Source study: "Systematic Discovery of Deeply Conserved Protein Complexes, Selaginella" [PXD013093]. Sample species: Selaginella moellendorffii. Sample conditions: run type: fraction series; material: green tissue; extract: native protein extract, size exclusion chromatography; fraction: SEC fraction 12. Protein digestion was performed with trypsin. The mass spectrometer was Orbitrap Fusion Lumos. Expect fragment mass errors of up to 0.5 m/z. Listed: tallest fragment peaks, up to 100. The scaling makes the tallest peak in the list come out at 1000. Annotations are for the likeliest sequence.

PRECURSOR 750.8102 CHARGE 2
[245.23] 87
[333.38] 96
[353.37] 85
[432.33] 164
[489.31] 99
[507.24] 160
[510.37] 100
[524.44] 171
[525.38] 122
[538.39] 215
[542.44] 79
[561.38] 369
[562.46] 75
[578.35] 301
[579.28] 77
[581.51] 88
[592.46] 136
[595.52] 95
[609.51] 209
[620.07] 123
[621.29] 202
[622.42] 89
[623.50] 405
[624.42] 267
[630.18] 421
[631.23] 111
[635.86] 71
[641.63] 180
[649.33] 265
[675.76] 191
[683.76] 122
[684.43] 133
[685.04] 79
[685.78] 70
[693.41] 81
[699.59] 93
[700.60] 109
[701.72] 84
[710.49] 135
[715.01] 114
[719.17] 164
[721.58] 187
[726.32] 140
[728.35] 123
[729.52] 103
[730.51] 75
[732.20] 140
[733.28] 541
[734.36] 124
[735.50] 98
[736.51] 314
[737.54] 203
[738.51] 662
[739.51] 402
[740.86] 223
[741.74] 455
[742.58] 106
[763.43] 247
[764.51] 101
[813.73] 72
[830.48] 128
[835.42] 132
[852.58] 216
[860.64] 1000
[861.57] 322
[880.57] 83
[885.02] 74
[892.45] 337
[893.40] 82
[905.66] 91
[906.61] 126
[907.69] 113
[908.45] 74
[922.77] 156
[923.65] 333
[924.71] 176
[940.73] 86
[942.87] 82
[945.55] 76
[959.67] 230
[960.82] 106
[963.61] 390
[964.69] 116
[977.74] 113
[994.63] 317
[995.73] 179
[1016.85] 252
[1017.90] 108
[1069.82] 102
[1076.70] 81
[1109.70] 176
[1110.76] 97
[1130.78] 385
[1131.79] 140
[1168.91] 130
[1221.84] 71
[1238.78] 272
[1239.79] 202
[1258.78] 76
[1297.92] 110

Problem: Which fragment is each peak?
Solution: y4 507.24 | y5 +A 578.35 | y6 +A 649.33 | y7 +N 763.43 | y8 +E 892.45 | y9 +A 963.61 | y10 +I 1076.70 | b4 538.39 | b5 +A 609.51 | b6 +E 738.51 | b7 +N 852.58 | b8 +A 923.65 | b9 +A 994.63 | b10 +D 1109.70 | b11 +E 1238.78 | y2-H2O 245.23 | y4-H2O 489.31 | y9-H2O 945.55 | b5-NH3 592.46 | b8-H2O 905.66 | b11-NH3 1221.84 | a4 510.37 | a5 581.51 | prec-H2O++ 741.74 | y5 isotope 579.28 | b6 isotope 739.51 | y7 isotope 764.51 | y8 isotope 893.40 | b8 isotope 924.71 | y9 isotope 964.69 | b9 isotope 995.73 | b10 isotope 1110.76 | b11 isotope 1239.79

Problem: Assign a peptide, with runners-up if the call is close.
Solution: YFNIAENAADEED
Reliability: 0.99

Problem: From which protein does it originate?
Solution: Large ribosomal subunit protein eL22 (SELMODRAFT_270704, D8RB37), residues 116 to 128.